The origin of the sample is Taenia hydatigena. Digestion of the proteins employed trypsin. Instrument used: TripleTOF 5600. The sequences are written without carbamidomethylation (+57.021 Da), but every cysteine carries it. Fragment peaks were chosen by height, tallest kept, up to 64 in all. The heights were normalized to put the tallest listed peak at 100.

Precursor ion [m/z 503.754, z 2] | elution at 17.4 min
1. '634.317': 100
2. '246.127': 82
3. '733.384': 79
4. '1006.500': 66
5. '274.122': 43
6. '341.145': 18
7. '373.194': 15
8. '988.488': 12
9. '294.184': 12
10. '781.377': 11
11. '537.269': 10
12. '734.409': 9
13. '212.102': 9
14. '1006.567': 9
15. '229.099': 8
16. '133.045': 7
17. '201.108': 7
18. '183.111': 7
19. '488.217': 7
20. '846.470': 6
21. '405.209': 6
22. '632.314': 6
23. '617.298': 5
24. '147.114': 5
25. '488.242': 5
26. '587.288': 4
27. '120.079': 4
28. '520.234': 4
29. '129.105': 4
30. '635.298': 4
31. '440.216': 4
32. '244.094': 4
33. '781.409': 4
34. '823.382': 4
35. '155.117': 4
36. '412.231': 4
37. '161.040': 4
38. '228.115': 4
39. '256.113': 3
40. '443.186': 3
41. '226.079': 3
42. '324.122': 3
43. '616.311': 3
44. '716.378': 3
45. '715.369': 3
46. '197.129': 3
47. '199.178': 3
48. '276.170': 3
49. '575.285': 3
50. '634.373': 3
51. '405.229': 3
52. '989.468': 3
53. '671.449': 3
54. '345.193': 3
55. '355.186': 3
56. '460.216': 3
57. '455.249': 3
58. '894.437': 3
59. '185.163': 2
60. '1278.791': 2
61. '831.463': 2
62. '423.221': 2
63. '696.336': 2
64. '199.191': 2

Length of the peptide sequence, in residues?
It has 8 residues.

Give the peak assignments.
147.114 (y1 +K), 294.184 (y2 +F), 423.221 (y3 +E), 537.269 (y4 +N), 634.317 (y5 +P), 733.384 (y6 +V), 846.470 (y7 +I), 274.122 (b2 +CI), 373.194 (b3 +V), 276.170 (y2-H2O), 405.209 (y3-H2O), 520.234 (y4-NH3), 616.311 (y5-H2O), 617.298 (y5-NH3), 715.369 (y6-H2O), 256.113 (b2-H2O), 355.186 (b3-H2O), 133.045 (a1), 246.127 (a2), 345.193 (a3), 1006.500 (parent), 197.129 (int(VP)), 212.102 (int(PN)), 244.094 (int(NE)), 341.145 (int(PNE)), 440.216 (int(VPNE)), 488.217 (int(PNEF)), 120.079 (immonium F)

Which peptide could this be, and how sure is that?
CIVPNEFK, very strong, 99%

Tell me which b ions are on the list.
b2 and b3.

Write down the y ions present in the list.
y1, y2, y3, y4, y5, y6 and y7.

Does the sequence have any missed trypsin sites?
No.

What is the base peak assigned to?
m/z 634.317 is labelled y5, which refers to the last 5 residues (PNEFK), charge 1+.